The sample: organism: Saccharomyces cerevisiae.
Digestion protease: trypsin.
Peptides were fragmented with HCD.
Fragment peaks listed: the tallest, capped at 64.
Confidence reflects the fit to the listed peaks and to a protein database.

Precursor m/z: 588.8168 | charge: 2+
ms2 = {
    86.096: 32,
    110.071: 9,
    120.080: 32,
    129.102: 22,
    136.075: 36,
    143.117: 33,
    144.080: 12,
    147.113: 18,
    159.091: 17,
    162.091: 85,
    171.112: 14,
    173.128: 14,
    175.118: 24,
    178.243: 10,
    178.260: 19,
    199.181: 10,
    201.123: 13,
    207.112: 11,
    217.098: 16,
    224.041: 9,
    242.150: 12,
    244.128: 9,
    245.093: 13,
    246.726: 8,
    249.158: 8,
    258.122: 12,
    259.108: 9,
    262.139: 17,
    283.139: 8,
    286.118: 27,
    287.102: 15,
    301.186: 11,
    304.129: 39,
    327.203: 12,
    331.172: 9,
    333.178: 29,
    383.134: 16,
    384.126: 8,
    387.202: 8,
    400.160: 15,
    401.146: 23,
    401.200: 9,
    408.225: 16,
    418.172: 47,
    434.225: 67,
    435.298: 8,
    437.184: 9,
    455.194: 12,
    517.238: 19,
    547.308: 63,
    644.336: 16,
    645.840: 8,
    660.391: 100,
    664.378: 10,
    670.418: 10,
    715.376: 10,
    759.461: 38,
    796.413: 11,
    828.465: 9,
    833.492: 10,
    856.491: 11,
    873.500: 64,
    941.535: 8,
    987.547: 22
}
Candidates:
1) [Acetyl]-FNNVLLTADK - 50%
Neutral mass: 1175.619 Da
Fragment assignments:
m/z 86.096: imm(L/I)
m/z 120.080: imm(F)
m/z 129.102: y1-H2O
m/z 147.113: y1
m/z 162.091: a1
m/z 244.128: y2-H2O
m/z 262.139: y2
m/z 286.118: b2-H2O
m/z 287.102: b2-NH3
m/z 304.129: b2
m/z 327.203: int NVL
m/z 333.178: y3
m/z 400.160: b3-H2O
m/z 401.146: b3-NH3
m/z 401.200: int LTAD
m/z 418.172: b3
m/z 434.225: y4
m/z 517.238: b4
m/z 547.308: y5
m/z 660.391: y6
m/z 759.461: y7
m/z 873.500: y8
m/z 987.547: y9